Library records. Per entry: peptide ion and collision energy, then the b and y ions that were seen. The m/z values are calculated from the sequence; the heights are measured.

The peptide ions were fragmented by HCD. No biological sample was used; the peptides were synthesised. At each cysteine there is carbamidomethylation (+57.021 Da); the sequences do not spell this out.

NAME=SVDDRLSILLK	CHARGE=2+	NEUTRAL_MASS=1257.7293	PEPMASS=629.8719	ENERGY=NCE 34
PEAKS
{147.113, 56} [y1]
{187.108, 7} [b2]
{260.197, 37} [y2]
{373.281, 8} [y3]
{387.193, 2} [b7++]
{421.795, 6} [y7++]
{443.735, 2} [b8++]
{479.308, 17} [y8++]
{486.365, 1} [y4]
{536.822, 3} [y9++]
{573.263, 4} [b5]
{586.356, 3} [y10++]
{686.347, 3} [b6]
{773.379, 25} [b7]
{886.463, 79} [b8]
{957.609, 2} [y8]
{999.547, 100} [b9]
{1072.636, 11} [y9]
{1112.631, 35} [b10]

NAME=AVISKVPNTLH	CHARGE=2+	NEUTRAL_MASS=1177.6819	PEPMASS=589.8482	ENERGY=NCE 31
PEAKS
{156.077, 100} [y1]
{171.113, 30} [b2]
{269.161, 10} [y2]
{284.197, 13} [b3]
{370.208, 4} [y3]
{371.229, 10} [b4]
{404.737, 6} [y7++]
{448.253, 14} [y8++]
{484.251, 3} [y4]
{499.324, 7} [b5]
{504.795, 32} [y9++]
{554.330, 3} [y10++]
{581.304, 68} [y5]
{598.392, 22} [b6]
{680.373, 26} [y6]
{808.468, 10} [y7]
{809.488, 4} [b8]
{895.500, 31} [y8]
{910.536, 4} [b9]
{1008.584, 16} [y9]
{1023.620, 9} [b10]

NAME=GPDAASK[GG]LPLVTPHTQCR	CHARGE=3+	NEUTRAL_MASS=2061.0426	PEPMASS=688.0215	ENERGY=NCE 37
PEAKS
{155.081, 26} [b2]
{175.119, 12} [y1]
{270.108, 49} [b3]
{335.150, 4} [y2]
{341.146, 16} [b4]
{351.161, 17} [y5++]
{399.687, 16} [y6++]
{412.183, 6} [b5]
{450.211, 4} [y7++]
{463.208, 8} [y3]
{499.215, 4} [b6]
{564.256, 30} [y4]
{604.814, 12} [y10++]
{661.356, 3} [y11++]
{701.315, 19} [y5]
{741.353, 4} [b7]
{798.368, 100} [y6]
{854.437, 6} [b8]
{899.415, 41} [y7]
{998.484, 24} [y8]
{1111.568, 10} [y9]
{1208.620, 66} [y10]
{1321.704, 7} [y11]

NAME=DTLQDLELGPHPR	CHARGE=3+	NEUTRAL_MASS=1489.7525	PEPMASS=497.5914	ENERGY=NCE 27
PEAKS
{175.119, 2} [y1]
{217.082, 38} [b2]
{253.645, 4} [y4++]
{272.172, 22} [y2]
{282.156, 8} [y5++]
{330.166, 6} [b3]
{338.698, 16} [y6++]
{403.219, 10} [y7++]
{409.231, 3} [y3]
{458.225, 3} [b4]
{459.761, 22} [y8++]
{506.283, 18} [y4]
{517.275, 86} [y9++]
{563.305, 43} [y5]
{581.304, 100} [y10++]
{637.846, 83} [y11++]
{676.389, 25} [y6]
{805.432, 14} [y7]
{815.378, 1} [b7]
{918.516, 7} [y8]
{1033.542, 10} [y9]

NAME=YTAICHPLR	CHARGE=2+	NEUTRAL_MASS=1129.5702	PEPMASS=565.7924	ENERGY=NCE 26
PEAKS
{175.119, 12} [y1]
{265.118, 30} [b2]
{336.155, 19} [b3]
{341.676, 11} [y5++]
{385.256, 33} [y3]
{398.218, 14} [y6++]
{433.737, 88} [y7++]
{449.239, 11} [b4]
{484.261, 54} [y8++]
{522.315, 34} [y4]
{682.345, 86} [y5]
{746.329, 14} [b6]
{795.429, 38} [y6]
{866.466, 100} [y7]
{956.466, 6} [b8]
{967.514, 16} [y8]

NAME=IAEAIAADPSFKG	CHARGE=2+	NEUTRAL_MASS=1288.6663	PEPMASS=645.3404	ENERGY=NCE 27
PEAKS
{185.128, 49} [b2]
{204.134, 9} [y2]
{314.171, 37} [b3]
{351.203, 3} [y3]
{385.208, 70} [b4]
{438.235, 4} [y4]
{453.240, 4} [y9++]
{498.292, 17} [b5]
{535.287, 72} [y5]
{553.280, 2} [y11++]
{569.329, 9} [b6]
{640.366, 4} [b7]
{650.314, 17} [y6]
{721.352, 38} [y7]
{755.393, 5} [b8]
{792.389, 100} [y8]
{905.473, 43} [y9]
{976.510, 30} [y10]
{1086.547, 1} [b11]
{1105.552, 26} [y11]
{1176.589, 12} [y12]

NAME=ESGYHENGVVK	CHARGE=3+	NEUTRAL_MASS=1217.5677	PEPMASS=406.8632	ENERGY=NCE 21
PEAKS
{147.113, 11} [y1]
{173.128, 1} [y3++]
{201.639, 2} [y4++]
{217.082, 1} [b2]
{246.181, 17} [y2]
{345.250, 4} [y3]
{391.711, 34} [y7++]
{402.271, 13} [y4]
{473.243, 23} [y8++]
{487.204, 1} [b9++]
{501.754, 100} [y9++]
{516.314, 4} [y5]
{545.270, 30} [y10++]
{645.357, 6} [y6]
{782.416, 2} [y7]

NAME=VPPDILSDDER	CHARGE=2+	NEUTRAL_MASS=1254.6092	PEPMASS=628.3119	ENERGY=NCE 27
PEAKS
{175.119, 2} [y1]
{197.128, 15} [b2]
{304.162, 8} [y2]
{419.188, 1} [y3]
{522.292, 2} [b5]
{530.251, 8} [y9++]
{578.778, 100} [y10++]
{621.247, 4} [y5]
{734.332, 5} [y6]
{847.416, 4} [y7]
{952.462, 1} [b9]
{962.443, 2} [y8]
{1059.495, 51} [y9]

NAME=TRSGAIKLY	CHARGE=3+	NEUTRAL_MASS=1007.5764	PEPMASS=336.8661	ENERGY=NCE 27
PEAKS
{129.582, 1} [b2++]
{173.098, 2} [b3++]
{182.081, 16} [y1]
{201.608, 4} [b4++]
{237.127, 2} [b5++]
{258.156, 11} [b2]
{268.676, 7} [y4++]
{295.165, 16} [y2]
{304.194, 2} [y5++]
{345.188, 8} [b3]
{402.210, 100} [b4]
{414.259, 17} [b8++]
{423.260, 70} [y3]
{454.272, 6} [y8++]
{473.247, 84} [b5]
{536.344, 31} [y4]
{586.331, 16} [b6]
{607.381, 3} [y5]
{664.403, 1} [y6]
{714.426, 8} [b7]

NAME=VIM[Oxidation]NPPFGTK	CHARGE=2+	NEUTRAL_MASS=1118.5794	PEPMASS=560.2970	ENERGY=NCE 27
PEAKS
{147.113, 5} [y1]
{213.160, 36} [b2]
{248.160, 3} [y2]
{305.182, 9} [y3]
{360.195, 38} [b3]
{452.250, 3} [y4]
{454.221, 48} [y8++]
{474.238, 10} [b4]
{510.763, 33} [y9++]
{549.303, 14} [y5]
{571.291, 1} [b5]
{646.356, 100} [y6]
{760.399, 71} [y7]
{815.412, 2} [b7]
{907.434, 100} [y8]
{973.481, 1} [b9]
{1020.518, 5} [y9]

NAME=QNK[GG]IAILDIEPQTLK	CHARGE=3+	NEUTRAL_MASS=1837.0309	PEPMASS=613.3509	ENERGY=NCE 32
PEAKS
{147.113, 4} [y1]
{243.109, 2} [b2]
{260.197, 3} [y2]
{293.682, 5} [y5++]
{335.188, 2} [b5++]
{361.245, 10} [y3]
{391.730, 3} [b6++]
{485.247, 5} [b3]
{489.303, 3} [y4]
{505.785, 3} [b8++]
{586.356, 100} [y5]
{598.331, 5} [b4]
{669.368, 14} [b5]
{715.398, 31} [y6]
{782.452, 16} [b6]
{828.483, 24} [y7]
{895.536, 2} [b7]
{943.509, 55} [y8]
{1010.563, 7} [b8]
{1056.594, 21} [y9]
{1169.678, 1} [y10]

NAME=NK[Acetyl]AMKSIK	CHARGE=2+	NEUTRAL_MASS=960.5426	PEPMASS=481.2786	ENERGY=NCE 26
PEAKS
{147.113, 24} [y1]
{260.197, 3} [y2]
{285.156, 56} [b2]
{347.229, 13} [y3]
{356.193, 12} [b3]
{424.257, 36} [y7++]
{475.324, 7} [y4]
{487.233, 7} [b4]
{606.364, 18} [y5]
{677.401, 100} [y6]
{702.360, 4} [b6]
{815.444, 14} [b7]
{847.507, 4} [y7]

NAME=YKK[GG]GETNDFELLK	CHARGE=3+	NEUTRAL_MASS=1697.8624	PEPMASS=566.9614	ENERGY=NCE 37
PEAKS
{147.113, 100} [y1]
{260.197, 81} [y2]
{292.166, 23} [b2]
{360.687, 4} [b5++]
{373.281, 59} [y3]
{439.735, 8} [y7++]
{502.324, 53} [y4]
{525.746, 9} [b8++]
{534.303, 16} [b3]
{649.392, 67} [y5]
{720.367, 20} [b5]
{764.419, 73} [y6]
{821.415, 13} [b6]
{878.462, 36} [y7]
{979.509, 15} [y8]
{1050.485, 8} [b8]
{1165.573, 16} [y10]